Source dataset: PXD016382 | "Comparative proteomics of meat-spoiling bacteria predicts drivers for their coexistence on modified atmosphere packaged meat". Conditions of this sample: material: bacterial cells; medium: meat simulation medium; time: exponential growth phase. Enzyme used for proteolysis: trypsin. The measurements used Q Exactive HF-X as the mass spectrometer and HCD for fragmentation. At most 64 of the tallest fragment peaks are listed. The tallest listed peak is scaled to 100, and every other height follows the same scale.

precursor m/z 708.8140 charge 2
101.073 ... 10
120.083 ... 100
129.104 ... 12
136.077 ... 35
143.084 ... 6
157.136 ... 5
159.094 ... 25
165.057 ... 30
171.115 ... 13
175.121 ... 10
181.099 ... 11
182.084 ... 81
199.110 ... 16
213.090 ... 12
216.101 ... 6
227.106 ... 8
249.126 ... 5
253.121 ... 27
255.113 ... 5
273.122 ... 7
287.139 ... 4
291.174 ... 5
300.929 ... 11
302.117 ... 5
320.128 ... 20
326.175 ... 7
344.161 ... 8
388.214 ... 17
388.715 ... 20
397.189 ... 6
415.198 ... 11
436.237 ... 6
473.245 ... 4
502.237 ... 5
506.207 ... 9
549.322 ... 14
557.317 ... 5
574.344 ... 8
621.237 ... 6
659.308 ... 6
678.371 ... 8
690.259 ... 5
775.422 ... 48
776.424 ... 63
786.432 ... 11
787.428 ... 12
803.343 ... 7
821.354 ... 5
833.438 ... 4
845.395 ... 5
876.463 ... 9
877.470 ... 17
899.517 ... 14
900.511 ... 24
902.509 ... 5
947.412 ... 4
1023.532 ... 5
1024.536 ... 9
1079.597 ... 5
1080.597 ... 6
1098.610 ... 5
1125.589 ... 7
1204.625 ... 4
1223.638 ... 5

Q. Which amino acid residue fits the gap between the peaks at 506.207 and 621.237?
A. Difference 115.030, in line with aspartate (D) (residue mass 115.027).

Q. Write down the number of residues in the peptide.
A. Its length is 13 residues.

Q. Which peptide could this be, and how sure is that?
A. DGFWDSLGSQAAY, confident

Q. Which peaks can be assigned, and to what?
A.
imm(Q): 101.073
imm(F): 120.083
imm(Y): 136.077
imm(W): 159.094
y1+: 182.084
y2+: 253.121
int(GSQ-H2O): 255.113
int(GSQ): 273.122
int(SQA): 287.139
b3-H2O+: 302.117
b3+: 320.128
int(GSQA): 344.161
int(WDSL): 502.237
b4+: 506.207
b5+: 621.237
b6-H2O+: 690.259
b7-H2O+: 803.343
b7+: 821.354

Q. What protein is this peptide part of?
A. Universal stress protein (KII88_02710, A0AB35FY81, Leuconostoc gelidum), residues 127 to 139 (shared; other genes: 1).